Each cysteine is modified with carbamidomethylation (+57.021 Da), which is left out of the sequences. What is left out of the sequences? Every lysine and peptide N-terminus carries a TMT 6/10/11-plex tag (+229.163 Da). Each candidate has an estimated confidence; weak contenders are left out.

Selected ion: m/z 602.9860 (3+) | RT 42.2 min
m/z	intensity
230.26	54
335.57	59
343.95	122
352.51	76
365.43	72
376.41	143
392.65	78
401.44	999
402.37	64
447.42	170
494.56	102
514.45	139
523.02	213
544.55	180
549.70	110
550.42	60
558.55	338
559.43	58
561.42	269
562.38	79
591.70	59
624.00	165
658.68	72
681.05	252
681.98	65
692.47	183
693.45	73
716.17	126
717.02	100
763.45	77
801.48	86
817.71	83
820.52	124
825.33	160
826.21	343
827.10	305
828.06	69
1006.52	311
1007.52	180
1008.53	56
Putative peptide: RYHDWGAMNAK
Est. probability: 99%
Mods: only the fixed ones; Molecular formula: C75[13C]8H125N21[15N]2O20S; Theoretical neutral mass: 1805.9401 Da; Mass error: -2.2 ppm; Matched intensity: 62%; Bond coverage: 8 of 10; Source protein: Gamma-crystallin D (CRYGD, P08209); Position in protein: 153-163
Fragment annotation:
343.95,b3++
376.41,y1+
401.44,b4++
447.42,y2+
494.56,b5++
523.02,b6++
558.55,b7++
561.42,y3+
562.38,y3+ 13C
624.00,b8++
681.05,b9++
692.47,y4+
693.45,y4+ 13C
763.45,y5+
801.48,b4+
820.52,y6+
1006.52,y7+
1007.52,y7+ 13C

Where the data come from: The study covers Homo sapiens and Bos taurus. Conditions of this sample: material: eye lens; extract: tryptic peptides, high-pH reversed-phase fraction; fraction: 4. Cleavage enzyme: trypsin. Acquisition: CID on Orbitrap Fusion Lumos. Low-resolution MS/MS; allow 0.5 m/z on fragment masses.